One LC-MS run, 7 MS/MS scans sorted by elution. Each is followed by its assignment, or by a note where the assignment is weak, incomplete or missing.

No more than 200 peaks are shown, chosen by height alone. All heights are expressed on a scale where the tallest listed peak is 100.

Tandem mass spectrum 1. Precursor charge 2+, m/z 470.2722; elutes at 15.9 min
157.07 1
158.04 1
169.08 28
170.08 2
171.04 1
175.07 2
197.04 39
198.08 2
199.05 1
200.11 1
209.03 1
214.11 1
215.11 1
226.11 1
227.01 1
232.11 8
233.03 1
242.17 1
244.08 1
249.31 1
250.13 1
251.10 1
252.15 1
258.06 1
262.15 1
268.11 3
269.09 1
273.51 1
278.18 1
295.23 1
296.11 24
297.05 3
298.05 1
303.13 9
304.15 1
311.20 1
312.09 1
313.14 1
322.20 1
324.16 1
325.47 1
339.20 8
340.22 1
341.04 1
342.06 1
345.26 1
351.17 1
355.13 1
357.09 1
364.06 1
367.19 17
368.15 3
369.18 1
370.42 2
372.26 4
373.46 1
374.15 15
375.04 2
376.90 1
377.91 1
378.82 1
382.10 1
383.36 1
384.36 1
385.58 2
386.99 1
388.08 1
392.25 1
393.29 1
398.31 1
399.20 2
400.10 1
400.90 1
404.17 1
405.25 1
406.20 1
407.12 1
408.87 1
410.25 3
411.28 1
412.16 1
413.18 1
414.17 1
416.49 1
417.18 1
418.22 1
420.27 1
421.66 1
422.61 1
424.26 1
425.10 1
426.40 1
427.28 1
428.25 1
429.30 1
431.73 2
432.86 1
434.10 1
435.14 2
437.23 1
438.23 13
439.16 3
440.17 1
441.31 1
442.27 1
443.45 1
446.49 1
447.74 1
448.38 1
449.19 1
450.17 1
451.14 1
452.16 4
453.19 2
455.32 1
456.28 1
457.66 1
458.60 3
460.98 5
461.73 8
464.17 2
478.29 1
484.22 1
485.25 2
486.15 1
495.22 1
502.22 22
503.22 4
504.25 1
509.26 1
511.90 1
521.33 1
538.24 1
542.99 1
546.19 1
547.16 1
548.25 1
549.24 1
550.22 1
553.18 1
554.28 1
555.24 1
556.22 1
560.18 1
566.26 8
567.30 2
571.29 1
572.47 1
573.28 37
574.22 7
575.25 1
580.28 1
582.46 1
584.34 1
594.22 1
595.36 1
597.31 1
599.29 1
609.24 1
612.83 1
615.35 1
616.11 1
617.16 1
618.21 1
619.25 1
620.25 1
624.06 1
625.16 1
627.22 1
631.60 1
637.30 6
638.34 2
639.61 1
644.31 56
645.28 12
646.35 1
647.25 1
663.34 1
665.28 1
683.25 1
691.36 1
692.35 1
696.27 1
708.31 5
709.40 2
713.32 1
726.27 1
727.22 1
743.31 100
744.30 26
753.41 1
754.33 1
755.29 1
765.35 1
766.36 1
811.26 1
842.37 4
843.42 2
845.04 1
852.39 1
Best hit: SPGVPAGAKR
Reliability: 0.65
Alternatives: PVSKPQAGR, 0.15; SPGPVAGAKR, 0.05; anything else, 0.15
Peak assignments for the leading candidate: 303.13: y2; 374.15: y3; 502.22: y5; 438.23: b5; 566.26: b7; 637.30: b8; 485.25: y5-NH3; 410.25: a5; 375.04: y3+i; 439.16: b5+i; 486.15: y5-NH3+i; 503.22: y5+i; 567.30: b7+i; 638.34: b8+i

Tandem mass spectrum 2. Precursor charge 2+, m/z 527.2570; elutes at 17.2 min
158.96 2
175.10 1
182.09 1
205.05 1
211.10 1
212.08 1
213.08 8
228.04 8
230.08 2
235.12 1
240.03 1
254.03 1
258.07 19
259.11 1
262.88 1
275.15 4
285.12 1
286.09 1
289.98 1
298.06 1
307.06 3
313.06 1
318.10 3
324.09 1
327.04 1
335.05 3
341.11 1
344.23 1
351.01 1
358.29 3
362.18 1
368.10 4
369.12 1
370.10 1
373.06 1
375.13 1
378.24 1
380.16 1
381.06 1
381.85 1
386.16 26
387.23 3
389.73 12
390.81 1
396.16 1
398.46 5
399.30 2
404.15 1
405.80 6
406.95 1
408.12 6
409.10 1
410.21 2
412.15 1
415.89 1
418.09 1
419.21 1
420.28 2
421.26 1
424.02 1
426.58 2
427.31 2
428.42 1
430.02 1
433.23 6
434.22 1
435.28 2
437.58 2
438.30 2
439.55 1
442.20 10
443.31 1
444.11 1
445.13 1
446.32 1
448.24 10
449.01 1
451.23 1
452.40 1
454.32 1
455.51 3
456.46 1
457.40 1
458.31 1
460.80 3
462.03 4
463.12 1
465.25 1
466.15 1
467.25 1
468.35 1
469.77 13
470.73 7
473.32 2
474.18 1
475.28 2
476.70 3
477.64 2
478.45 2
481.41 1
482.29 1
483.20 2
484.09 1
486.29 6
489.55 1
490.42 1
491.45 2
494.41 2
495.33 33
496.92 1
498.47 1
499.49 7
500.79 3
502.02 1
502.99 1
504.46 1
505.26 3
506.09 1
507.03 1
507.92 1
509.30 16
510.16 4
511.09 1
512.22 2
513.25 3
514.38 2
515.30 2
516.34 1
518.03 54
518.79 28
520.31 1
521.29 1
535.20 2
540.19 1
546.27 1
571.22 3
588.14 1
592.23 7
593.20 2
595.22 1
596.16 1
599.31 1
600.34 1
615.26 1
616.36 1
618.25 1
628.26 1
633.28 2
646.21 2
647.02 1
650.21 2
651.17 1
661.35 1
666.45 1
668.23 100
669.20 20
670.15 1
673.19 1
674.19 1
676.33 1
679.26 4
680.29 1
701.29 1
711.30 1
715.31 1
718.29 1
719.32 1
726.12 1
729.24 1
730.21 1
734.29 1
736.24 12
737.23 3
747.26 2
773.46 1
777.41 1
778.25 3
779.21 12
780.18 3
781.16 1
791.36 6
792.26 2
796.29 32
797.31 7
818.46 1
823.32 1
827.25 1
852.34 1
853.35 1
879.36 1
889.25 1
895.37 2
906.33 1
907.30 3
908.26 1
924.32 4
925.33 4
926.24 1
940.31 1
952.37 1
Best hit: TGVQPYTC(cam)K
Reliability: 0.99
Alternatives: -
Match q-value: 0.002
Order not shown by the fragments: none
Peak assignments: 307.06: y2; 408.12: y3; 571.22: y4; 668.23: y5; 796.29: y6; 895.37: y7; 448.24: y7²⁺; 476.70: y8²⁺; 158.96: b2; 258.07: b3; 386.16: b4; 483.20: b5; 646.21: b6; 907.30: b8; 778.25: y6-H2O; 779.21: y6-NH3; 389.73: y6-H2O²⁺; 368.10: b4-H2O; 230.08: a3; 518.03: prec-H2O²⁺; 387.23: b4+i; 409.10: y3+i; 647.02: b6+i; 669.20: y5+i; 780.18: y6-NH3+i; 797.31: y6+i; 908.26: b8+i

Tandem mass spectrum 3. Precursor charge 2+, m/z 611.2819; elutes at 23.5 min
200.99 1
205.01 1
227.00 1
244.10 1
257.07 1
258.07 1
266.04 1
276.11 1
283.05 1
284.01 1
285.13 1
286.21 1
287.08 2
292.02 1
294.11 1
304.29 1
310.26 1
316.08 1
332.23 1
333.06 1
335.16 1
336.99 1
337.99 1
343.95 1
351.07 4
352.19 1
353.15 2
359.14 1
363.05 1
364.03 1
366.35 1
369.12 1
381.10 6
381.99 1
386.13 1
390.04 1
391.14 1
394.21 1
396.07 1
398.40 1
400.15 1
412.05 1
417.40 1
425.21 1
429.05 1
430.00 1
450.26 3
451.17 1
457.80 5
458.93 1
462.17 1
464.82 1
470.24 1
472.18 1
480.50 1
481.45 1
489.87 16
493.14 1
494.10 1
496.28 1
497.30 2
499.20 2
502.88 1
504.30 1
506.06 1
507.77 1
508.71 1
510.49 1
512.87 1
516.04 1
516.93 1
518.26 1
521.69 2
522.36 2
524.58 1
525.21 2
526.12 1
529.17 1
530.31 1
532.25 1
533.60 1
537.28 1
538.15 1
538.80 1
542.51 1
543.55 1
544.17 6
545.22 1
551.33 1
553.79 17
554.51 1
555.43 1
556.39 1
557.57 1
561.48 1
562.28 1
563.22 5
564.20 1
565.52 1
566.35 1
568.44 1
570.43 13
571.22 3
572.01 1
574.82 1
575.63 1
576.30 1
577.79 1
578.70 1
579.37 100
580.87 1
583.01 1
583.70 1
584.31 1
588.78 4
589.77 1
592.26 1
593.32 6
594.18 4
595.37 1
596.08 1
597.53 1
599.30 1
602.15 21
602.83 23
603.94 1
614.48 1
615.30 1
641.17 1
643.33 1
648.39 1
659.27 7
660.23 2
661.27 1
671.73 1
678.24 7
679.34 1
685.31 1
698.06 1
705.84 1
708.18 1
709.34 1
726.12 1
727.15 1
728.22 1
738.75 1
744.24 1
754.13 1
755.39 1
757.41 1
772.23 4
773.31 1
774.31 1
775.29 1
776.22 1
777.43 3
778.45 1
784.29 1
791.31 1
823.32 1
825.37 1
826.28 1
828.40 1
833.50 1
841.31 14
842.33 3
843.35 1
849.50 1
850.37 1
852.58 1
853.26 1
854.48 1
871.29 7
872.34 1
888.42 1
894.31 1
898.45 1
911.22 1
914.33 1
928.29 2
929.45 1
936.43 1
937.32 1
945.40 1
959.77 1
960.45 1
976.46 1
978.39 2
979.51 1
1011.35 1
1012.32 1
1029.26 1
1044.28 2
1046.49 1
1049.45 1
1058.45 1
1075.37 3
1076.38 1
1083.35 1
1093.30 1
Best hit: N(deam)GAHYDIVGM(ox)K
Reliability: 0.99
Alternatives: -
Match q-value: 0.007
Order not shown by the fragments: none
Peak assignments: 351.07: y3; 450.26: y4; 563.22: y5; 678.24: y6; 841.31: y7; 489.87: y8²⁺; 525.21: y9²⁺; 553.79: y10²⁺; 381.10: b4; 544.17: b5; 659.27: b6; 772.23: b7; 871.29: b8; 928.29: b9; 1075.37: b10; 353.15: a4; 602.15: prec-H2O²⁺; 352.19: y3+i; 381.99: b4+i; 451.17: y4+i; 545.22: b5+i; 564.20: y5+i; 660.23: b6+i; 679.34: y6+i; 773.31: b7+i; 842.33: y7+i; 872.34: b8+i; 929.45: b9+i; 1076.38: b10+i

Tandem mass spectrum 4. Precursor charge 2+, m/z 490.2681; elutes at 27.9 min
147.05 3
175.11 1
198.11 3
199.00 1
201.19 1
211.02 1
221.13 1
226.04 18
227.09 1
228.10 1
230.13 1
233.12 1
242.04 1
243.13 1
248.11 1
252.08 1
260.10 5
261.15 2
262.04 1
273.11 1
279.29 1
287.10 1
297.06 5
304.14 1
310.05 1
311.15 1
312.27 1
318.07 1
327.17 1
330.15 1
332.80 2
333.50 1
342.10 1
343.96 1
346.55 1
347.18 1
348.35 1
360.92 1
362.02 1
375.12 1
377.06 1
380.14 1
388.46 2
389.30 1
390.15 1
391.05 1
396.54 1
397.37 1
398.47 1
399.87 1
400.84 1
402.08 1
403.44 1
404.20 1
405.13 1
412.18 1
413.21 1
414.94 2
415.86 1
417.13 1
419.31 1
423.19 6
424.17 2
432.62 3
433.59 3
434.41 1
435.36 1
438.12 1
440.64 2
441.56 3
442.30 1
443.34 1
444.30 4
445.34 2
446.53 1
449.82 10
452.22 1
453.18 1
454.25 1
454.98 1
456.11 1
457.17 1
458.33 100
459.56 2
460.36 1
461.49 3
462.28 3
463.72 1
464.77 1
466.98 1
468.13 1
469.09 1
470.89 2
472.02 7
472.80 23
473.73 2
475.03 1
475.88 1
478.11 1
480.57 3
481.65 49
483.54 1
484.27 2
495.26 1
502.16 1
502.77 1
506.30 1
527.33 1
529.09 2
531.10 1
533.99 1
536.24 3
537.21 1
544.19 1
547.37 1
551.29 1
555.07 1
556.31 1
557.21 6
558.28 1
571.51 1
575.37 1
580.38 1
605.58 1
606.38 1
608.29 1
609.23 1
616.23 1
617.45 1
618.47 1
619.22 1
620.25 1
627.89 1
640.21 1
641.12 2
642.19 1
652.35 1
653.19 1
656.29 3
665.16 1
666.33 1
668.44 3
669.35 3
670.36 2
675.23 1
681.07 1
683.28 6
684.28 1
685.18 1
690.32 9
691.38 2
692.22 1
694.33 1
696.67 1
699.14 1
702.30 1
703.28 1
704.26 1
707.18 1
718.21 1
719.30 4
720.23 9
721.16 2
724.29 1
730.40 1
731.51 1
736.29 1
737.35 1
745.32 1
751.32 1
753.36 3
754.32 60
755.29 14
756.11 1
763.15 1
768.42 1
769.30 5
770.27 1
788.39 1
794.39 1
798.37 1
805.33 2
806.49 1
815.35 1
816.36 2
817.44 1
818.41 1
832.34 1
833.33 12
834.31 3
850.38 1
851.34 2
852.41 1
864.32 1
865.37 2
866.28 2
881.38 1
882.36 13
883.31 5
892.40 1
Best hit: PQAM(ox)LYLK
Reliability: 0.99
Alternatives: -
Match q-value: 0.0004
Order not shown by the fragments: none
Peak assignments: 147.05: y1; 260.10: y2; 423.19: y3; 536.24: y4; 683.28: y5; 754.32: y6; 882.36: y7; 226.04: b2; 297.06: b3; 557.21: b5; 720.23: b6; 833.33: b7; 865.37: y7-NH3; 816.36: b7-NH3; 198.11: a2; 805.33: a7; 481.65: prec-H2O²⁺; 424.17: y3+i; 537.21: y4+i; 558.28: b5+i; 684.28: y5+i; 721.16: b6+i; 755.29: y6+i; 817.44: b7-NH3+i; 834.31: b7+i; 883.31: y7+i

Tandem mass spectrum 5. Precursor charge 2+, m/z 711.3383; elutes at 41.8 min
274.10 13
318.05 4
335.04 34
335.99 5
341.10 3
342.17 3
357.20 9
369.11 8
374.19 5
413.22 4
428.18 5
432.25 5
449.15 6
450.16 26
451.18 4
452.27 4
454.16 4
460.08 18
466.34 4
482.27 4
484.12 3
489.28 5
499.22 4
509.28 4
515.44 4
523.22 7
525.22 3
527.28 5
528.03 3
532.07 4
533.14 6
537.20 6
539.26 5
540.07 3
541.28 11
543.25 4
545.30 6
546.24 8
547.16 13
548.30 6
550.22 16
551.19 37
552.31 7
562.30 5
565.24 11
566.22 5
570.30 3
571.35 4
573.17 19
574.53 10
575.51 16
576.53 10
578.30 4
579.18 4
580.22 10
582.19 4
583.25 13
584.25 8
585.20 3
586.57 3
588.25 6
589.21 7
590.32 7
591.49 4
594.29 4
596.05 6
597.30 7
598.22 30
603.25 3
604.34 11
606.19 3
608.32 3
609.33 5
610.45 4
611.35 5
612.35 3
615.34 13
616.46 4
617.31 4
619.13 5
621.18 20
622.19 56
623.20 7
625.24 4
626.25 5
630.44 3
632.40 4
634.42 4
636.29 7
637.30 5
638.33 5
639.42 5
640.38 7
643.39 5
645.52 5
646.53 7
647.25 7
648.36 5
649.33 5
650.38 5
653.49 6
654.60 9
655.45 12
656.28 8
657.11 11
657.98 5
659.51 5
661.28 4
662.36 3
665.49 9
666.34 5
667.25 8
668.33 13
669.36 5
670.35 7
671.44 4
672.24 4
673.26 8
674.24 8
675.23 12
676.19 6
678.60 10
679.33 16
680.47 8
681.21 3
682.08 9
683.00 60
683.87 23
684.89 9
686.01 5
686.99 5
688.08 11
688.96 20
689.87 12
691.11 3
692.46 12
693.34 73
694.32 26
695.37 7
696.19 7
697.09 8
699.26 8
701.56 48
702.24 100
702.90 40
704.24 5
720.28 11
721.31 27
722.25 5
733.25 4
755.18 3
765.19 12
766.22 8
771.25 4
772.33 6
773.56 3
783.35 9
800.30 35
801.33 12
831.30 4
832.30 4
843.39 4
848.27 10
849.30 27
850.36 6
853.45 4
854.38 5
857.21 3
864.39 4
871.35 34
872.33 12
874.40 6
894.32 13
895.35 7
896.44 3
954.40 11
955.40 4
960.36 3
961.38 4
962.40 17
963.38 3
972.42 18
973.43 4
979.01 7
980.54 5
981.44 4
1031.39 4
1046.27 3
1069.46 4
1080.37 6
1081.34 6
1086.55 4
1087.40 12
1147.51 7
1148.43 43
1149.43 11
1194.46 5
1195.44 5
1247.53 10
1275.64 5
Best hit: LC(cam)WLQVATN(deam)C(cam)R
Reliability: 0.99
Alternatives: -
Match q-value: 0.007
Order not shown by the fragments: L1-C2
Peak assignments: 335.04: y2; 450.16: y3; 551.19: y4; 622.19: y5; 721.31: y6; 849.30: y7; 962.40: y8; 1148.43: y9; 274.10: b2; 460.08: b3; 573.17: b4; 800.30: b6; 871.35: b7; 972.42: b8; 1087.40: b9; 1247.53: b10; 318.05: y2-NH3; 533.14: y4-H2O; 704.24: y6-NH3; 831.30: y7-H2O; 783.35: b6-NH3; 854.38: b7-NH3; 954.40: b8-H2O; 1069.46: b9-H2O; 702.24: prec-H2O²⁺; 451.18: y3+i; 552.31: y4+i; 623.20: y5+i; 722.25: y6+i; 801.33: b6+i; 850.36: y7+i; 872.33: b7+i; 963.38: y8+i; 973.43: b8+i; 1149.43: y9+i

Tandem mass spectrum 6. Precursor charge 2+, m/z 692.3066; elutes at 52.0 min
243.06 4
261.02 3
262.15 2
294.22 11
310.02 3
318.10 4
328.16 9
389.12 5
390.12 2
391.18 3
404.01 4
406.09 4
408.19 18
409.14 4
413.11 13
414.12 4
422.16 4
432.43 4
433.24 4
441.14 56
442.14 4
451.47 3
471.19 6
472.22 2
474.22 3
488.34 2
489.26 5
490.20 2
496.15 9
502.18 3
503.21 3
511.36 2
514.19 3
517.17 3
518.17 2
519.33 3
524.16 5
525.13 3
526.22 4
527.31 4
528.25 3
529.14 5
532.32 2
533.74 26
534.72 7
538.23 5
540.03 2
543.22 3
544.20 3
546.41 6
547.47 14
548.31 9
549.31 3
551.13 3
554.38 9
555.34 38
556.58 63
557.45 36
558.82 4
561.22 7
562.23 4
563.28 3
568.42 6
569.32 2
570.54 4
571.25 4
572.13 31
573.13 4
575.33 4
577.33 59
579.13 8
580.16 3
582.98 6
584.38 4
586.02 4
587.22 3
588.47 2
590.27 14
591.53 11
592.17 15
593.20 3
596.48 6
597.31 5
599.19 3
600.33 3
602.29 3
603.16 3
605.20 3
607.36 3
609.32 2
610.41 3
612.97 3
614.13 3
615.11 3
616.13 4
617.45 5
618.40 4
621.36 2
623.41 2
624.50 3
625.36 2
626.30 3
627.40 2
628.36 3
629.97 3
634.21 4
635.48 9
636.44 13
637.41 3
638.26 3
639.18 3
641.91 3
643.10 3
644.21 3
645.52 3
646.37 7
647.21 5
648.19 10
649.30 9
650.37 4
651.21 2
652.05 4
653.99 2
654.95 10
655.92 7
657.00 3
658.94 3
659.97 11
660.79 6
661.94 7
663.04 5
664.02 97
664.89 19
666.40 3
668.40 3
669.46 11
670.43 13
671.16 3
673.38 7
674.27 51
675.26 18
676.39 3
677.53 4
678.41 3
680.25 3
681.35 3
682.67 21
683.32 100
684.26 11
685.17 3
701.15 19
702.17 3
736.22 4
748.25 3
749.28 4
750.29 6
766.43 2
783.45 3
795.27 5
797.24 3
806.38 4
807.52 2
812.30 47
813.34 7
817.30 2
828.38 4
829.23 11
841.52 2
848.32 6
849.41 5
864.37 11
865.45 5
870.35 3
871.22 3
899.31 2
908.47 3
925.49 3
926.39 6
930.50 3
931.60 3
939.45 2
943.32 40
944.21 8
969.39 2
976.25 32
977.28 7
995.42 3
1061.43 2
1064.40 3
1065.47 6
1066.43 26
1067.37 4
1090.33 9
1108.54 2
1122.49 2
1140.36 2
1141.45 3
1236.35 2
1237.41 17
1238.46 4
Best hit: C(pyrocam)SPIMEQFNFK
Reliability: 0.75
Alternatives: anything else, 0.25
Peak assignments: 294.22: y2; 408.19: y3; 555.34: y4; 812.30: y6; 943.32: y7; 577.33: y9²⁺; 328.16: b3; 441.14: b4; 572.13: b5; 701.15: b6; 829.23: b7; 976.25: b8; 1090.33: b9; 1237.41: b10; 310.02: b3-H2O; 413.11: a4; 409.14: y3+i; 442.14: b4+i; 573.13: b5+i; 702.17: b6+i; 813.34: y6+i; 944.21: y7+i; 977.28: b8+i; 1238.46: b10+i

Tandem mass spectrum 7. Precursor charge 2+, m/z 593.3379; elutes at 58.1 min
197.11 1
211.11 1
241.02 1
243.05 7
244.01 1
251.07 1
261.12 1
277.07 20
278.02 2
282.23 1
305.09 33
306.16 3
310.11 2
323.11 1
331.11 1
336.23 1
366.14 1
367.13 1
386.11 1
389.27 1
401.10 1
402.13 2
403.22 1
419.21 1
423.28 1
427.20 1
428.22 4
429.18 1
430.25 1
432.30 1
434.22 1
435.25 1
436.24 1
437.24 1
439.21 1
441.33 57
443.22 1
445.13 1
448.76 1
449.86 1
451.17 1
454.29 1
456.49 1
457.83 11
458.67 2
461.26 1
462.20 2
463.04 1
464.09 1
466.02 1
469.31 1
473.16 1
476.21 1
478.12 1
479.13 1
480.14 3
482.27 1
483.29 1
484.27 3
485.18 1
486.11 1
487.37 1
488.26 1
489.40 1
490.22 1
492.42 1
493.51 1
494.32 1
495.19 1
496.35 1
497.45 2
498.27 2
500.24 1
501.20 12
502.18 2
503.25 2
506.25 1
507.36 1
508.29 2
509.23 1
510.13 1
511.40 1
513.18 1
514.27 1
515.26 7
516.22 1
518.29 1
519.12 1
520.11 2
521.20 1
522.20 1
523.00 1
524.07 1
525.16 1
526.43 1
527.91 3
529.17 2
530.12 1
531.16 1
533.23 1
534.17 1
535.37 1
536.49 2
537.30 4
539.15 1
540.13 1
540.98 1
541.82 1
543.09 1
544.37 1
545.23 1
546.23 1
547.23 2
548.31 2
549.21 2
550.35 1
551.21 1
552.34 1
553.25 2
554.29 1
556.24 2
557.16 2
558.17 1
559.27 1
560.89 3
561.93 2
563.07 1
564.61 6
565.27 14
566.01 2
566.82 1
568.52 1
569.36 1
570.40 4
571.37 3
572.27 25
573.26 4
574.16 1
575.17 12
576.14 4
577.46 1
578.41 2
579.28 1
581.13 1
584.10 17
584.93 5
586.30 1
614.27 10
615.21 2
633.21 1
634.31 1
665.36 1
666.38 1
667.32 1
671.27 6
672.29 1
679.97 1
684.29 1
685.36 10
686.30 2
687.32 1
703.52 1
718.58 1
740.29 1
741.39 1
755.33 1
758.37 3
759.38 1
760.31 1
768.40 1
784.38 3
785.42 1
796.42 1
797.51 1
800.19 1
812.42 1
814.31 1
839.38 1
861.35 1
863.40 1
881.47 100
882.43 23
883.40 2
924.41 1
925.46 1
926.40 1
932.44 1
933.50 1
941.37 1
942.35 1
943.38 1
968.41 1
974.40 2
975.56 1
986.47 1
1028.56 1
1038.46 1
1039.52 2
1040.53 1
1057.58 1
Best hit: (+26)-MFPVIGSPLAK
Reliability: 0.75
Alternatives: anything else, 0.25
Peak assignments: 428.22: y4; 515.26: y5; 572.27: y6; 685.36: y7; 784.38: y8; 881.47: y9; 441.33: y9²⁺; 305.09: b2; 402.13: b3; 501.20: b4; 614.27: b5; 671.27: b6; 758.37: b7; 277.07: a2; 584.10: prec-H2O²⁺; 429.18: y4+i; 502.18: b4+i; 516.22: y5+i; 573.26: y6+i; 615.21: b5+i; 672.29: b6+i; 686.30: y7+i; 759.38: b7+i; 785.42: y8+i; 882.43: y9+i

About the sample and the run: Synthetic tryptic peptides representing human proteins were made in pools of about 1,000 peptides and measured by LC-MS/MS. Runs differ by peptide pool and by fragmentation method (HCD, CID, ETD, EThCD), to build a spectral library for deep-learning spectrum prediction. Sample conditions: run type: standard; material: synthetic tryptic peptide pool. Mass spectrometer Orbitrap Fusion ETD, fragmentation CID. Low-resolution MS/MS; allow 0.5 m/z on fragment masses. Sample: chemically synthesised peptides.